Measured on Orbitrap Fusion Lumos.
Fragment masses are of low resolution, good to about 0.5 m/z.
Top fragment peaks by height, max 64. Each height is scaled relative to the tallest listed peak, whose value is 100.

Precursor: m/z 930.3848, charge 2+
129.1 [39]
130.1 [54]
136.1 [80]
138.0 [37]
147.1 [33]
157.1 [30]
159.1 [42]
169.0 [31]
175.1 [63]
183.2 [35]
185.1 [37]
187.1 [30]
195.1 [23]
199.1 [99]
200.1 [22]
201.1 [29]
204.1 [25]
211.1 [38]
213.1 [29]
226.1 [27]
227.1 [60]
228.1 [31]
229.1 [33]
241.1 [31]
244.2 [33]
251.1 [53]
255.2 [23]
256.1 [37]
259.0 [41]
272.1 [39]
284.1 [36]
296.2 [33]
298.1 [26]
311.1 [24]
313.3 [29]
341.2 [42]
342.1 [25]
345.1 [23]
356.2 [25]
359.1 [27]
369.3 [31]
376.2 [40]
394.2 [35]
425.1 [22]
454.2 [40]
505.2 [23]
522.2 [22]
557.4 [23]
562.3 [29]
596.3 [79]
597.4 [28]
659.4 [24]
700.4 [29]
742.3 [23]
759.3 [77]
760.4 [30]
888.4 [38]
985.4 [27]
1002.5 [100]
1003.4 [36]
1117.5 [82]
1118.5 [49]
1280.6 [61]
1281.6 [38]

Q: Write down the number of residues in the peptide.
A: 14 amino acid residues.

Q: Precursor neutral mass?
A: Evaluating 2 × (m/z − 1.00728) gives 1858.755 Da.

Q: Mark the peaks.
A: y1 (175.1) | y3 (376.2) | y5 (596.3) | y6 (759.3) | y7 (888.4) | y8 (1002.5) | y9 (1117.5) | y10 (1280.6) | b2 (227.1) | b3 (394.2) | y1-H2O (157.1) | y3-NH3 (359.1) | y4-NH3 (522.2) | y6-NH3 (742.3) | y8-NH3 (985.4) | b3-H3PO4 (296.2) | b4-H2O (562.3) | a2 (199.1) | imm Y (136.1) | imm W (159.1) | y5 13C (597.4) | y9 13C (1118.5) | y10 13C (1281.6)

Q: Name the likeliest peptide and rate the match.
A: LIS[Phospho]WYDNEYGYSNR
Conf.: confident, 99%
Other possibilities: none

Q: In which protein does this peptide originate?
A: Glyceraldehyde-3-phosphate dehydrogenase (Gapdh, P16858), residues 308 to 321.

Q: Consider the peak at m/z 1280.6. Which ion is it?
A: m/z 1280.6 = y10; the last 10 residues (YDNEYGYSNR), charge 1+.

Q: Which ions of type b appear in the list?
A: b2 and b3.